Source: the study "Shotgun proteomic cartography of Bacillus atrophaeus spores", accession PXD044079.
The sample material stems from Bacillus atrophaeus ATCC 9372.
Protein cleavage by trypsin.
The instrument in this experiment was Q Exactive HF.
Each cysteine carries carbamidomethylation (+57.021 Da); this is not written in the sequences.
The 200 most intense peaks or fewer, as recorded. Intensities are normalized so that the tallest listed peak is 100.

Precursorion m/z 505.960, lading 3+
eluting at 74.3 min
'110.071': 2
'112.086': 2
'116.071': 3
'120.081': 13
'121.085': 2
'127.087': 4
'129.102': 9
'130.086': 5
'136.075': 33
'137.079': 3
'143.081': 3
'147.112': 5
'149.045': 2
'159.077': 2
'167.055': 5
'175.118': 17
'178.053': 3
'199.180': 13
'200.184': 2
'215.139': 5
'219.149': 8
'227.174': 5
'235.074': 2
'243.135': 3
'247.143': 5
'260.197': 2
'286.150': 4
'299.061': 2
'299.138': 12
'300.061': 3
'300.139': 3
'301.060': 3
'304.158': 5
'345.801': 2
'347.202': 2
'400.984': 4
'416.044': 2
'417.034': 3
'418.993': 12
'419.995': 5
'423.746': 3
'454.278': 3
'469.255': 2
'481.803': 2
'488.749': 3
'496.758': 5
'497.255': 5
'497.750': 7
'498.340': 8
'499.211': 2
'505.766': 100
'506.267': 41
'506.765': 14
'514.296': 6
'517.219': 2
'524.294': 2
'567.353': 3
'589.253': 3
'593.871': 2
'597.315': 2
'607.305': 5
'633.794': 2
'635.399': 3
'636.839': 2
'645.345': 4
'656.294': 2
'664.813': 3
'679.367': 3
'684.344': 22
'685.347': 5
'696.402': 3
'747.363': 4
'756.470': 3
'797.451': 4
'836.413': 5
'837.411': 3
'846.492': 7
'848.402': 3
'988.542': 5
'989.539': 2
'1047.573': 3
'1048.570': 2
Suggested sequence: LIELSNPNHPLLR
Probability correct: 99%
Mods: none | Monoisotopic mass: 1514.8569 Da | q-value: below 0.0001 | Measured neutral mass: 1514.858 Da | Order not fixed by the main ion series: E3-L4, S5-N6, P7-N8, P10-L12
Identified fragments:
ion	m/z
y1	175.12
a2	199.18
y4	498.34
y7	846.49
b2	227.17
y11++	645.35
y5	635.40
y7++	423.75
y9	1047.57
y9++	524.29
y9 M+1	1048.57
imm(H)	110.07
a2 M+1	200.18
y11-NH3++	636.84
imm(R-NH3)	112.09